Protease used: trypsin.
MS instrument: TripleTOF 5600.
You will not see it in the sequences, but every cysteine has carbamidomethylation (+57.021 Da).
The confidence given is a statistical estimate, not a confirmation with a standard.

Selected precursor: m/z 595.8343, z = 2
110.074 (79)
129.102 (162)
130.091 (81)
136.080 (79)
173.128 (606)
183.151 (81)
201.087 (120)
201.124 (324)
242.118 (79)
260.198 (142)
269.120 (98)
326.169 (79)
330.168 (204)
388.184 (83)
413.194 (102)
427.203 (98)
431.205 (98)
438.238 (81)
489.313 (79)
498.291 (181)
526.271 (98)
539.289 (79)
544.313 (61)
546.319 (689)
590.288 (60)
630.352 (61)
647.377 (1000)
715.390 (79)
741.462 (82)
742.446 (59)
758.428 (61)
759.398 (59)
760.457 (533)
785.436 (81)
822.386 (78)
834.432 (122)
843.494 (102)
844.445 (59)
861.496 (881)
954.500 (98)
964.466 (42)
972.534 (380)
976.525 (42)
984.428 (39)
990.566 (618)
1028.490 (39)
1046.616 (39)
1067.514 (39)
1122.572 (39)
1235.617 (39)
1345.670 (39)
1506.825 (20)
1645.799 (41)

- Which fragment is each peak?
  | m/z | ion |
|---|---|
| 129.10 | y1-H2O |
| 173.13 | a2 |
| 201.12 | b2 |
| 260.20 | y2 |
| 330.17 | b3 |
| 388.18 | int TGTQ |
| 546.32 | y5 |
| 630.35 | y6-NH3 |
| 647.38 | y6 |
| 742.45 | y7-H2O |
| 760.46 | y7 |
| 843.49 | y8-H2O |
| 861.50 | y8 |
| 972.53 | y9-H2O |
| 990.57 | y9 |

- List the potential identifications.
  SLETLTGTQIK, 99%

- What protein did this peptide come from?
  Si:dkey-65b12.6 (A0A8C1RZF5), residues 229 to 239; number of other genes with the same peptide: 7.